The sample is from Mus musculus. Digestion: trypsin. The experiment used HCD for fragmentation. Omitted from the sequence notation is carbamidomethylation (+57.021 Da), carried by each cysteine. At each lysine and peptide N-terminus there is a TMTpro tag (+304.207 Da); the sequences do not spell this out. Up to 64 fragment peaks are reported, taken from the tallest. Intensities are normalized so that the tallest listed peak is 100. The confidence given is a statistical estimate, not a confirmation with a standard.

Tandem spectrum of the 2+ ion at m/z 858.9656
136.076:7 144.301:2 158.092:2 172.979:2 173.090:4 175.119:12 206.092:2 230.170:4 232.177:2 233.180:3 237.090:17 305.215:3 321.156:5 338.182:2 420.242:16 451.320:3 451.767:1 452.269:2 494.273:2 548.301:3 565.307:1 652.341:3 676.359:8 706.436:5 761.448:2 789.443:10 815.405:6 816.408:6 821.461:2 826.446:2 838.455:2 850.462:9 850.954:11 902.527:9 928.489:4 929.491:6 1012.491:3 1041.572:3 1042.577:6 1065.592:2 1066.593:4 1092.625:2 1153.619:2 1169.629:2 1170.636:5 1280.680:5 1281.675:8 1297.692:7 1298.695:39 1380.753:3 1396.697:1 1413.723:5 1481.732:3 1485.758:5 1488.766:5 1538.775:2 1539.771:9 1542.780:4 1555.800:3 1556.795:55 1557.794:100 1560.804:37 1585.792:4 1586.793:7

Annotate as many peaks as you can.
175.119 [y1 +R], 338.182 [y2 +Y], 494.273 [y4 +GV], 565.307 [y5 +A], 652.341 [y6 +S], 815.405 [y7 +Y], 928.489 [y8 +I], 1041.572 [y9 +L], 1169.629 [y10 +Q], 1297.692 [y11 +Q], 420.242 [b1 +D], 548.301 [b2 +Q], 676.359 [b3 +Q], 789.443 [b4 +L], 902.527 [b5 +I], 1065.592 [b6 +Y], 1280.680 [b9 +SAG], 158.092 [y1-NH3], 321.156 [y2-NH3], 761.448 [a4], 136.076 [imm. Y], 305.215 [tag ion]

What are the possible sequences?
1. DQQLIYSAGVYR, confident, 99%